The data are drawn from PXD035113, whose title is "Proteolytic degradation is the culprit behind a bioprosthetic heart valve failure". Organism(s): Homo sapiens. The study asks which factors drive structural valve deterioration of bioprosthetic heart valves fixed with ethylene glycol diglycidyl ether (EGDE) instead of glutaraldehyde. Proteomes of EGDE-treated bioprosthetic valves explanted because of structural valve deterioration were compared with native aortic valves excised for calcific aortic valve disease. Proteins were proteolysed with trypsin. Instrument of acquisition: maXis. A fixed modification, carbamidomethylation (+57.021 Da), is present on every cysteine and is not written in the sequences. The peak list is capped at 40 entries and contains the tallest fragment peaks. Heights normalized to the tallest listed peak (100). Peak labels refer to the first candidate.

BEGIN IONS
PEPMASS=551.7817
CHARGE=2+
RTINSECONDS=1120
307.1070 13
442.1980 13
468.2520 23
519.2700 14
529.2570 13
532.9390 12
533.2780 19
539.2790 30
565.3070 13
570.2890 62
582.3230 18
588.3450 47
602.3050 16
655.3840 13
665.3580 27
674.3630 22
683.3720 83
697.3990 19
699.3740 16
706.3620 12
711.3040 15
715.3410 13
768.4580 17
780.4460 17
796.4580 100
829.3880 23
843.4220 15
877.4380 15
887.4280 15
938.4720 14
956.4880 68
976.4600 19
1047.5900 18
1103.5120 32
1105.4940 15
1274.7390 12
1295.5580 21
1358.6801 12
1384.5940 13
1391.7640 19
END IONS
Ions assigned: 307.1070 = y3, 533.2780 = y5, 887.4280 = y8, 570.2890 = b5, 683.3720 = b6, 796.4580 = b7, 956.4880 = b8, 665.3580 = b6-H2O, 938.4720 = b8-H2O, 768.4580 = a7
Suggested sequence: KSPQELLCGA, very high
Mass error: +0.0 ppm
Termini: one end was not made by the enzyme